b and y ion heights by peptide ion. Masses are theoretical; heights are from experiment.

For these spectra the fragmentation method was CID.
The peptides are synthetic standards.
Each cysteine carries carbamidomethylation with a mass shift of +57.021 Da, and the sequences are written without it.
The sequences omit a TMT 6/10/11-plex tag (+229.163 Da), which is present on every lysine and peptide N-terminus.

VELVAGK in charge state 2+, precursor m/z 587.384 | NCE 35
302.21	4	y4 2+
329.24	35	b1
358.75	3	y5 2+
376.28	31	y1
423.27	1	y6 2+
433.30	64	y2
458.28	95	b2
504.33	100	y3
571.37	86	b3
603.40	63	y4
670.43	63	b4
716.49	64	y5
741.47	53	b5
798.49	15	b6
845.53	69	y6

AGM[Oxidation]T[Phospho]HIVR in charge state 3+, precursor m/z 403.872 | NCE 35
175.12	19	y1
262.67	42	y4 2+
274.19	46	y2
301.21	2	b1
358.23	24	b2
387.27	100	y3
412.17	34	b5 2+
426.69	1	y6 2+
455.20	35	y7 2+
468.71	20	b6 2+
505.26	16	b3
518.25	23	b7 2+
524.33	20	y4
686.28	1	b4
823.34	3	b5

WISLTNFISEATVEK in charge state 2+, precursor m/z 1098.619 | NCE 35
376.28	31	y1
416.25	46	b1
505.32	40	y2
529.33	51	b2
604.39	22	y3
616.37	39	b3
683.87	2	y10 2+
705.43	28	y4
729.45	36	b4
776.47	48	y5
830.50	37	b5
905.51	18	y6
944.54	55	b6
992.55	100	y7
1105.63	14	y8
1204.69	67	b8
1252.70	32	y9
1291.72	19	b9
1366.74	43	y10
1420.77	21	b10
1467.79	51	y11
1491.80	20	b11
1580.87	17	y12
1592.85	13	b12
1667.91	49	y13
1691.92	4	b13
1780.99	21	y14
1820.96	22	b14

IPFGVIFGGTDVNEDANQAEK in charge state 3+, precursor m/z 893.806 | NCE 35
343.25	31	b1
376.28	68	y1
409.73	2	y5 2+
440.31	1	b2
445.25	2	y6 2+
505.32	54	y2
567.29	4	y8 2+
576.36	75	y3
587.38	12	b3
624.31	14	y9 2+
644.40	12	b4
673.84	12	y10 2+
704.41	30	y4
731.35	12	y11 2+
743.47	52	b5
781.88	19	y12 2+
810.39	12	y13 2+
818.46	54	y5
856.55	100	b6
912.43	17	y15 2+
968.98	8	y16 2+
1003.62	60	b7
1004.52	80	y7
1018.51	5	y17 2+
1047.02	6	y18 2+
1060.64	21	b8
1117.66	21	b9
1120.56	32	y19 2+
1133.56	19	y8
1169.08	6	y20 2+
1218.71	18	b10
1247.61	36	y9
1333.74	12	b11
1346.67	8	y10
1432.80	21	b12
1461.70	4	y11
1546.85	6	b13
1619.77	2	y13
1676.79	4	y14
1861.95	2	b16

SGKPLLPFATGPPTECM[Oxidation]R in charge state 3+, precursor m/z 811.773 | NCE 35
366.24	10	b3 2+
453.69	10	y7 2+
471.31	50	b5 2+
527.85	100	b6 2+
576.38	10	b7 2+
649.92	30	b8 2+
685.43	35	b9 2+
690.31	15	y12 2+
731.48	10	b3
735.96	30	b10 2+
746.85	5	y13 2+
764.47	60	b11 2+
906.38	30	y7
941.62	5	b5
963.40	20	y8
976.57	10	b15 2+
1054.70	35	b6
1064.45	15	y9
1135.49	10	y10
1379.61	20	y12
1527.93	5	b11

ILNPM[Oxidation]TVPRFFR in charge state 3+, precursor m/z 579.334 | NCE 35
175.12	17	y1
313.18	2	y4 2+
322.19	2	y2
343.25	31	b1
361.71	27	y5 2+
411.24	47	y6 2+
456.34	25	b2
461.77	31	y7 2+
469.26	14	y3
535.28	6	y8 2+
583.81	5	y9 2+
634.37	14	b9 2+
640.83	16	y10 2+
667.43	5	b4
697.37	53	y11 2+
707.91	17	b10 2+
722.41	70	y5
781.44	100	b11 2+
814.47	6	b5
821.48	3	y6
915.52	6	b6
922.53	8	y7
1014.59	5	b7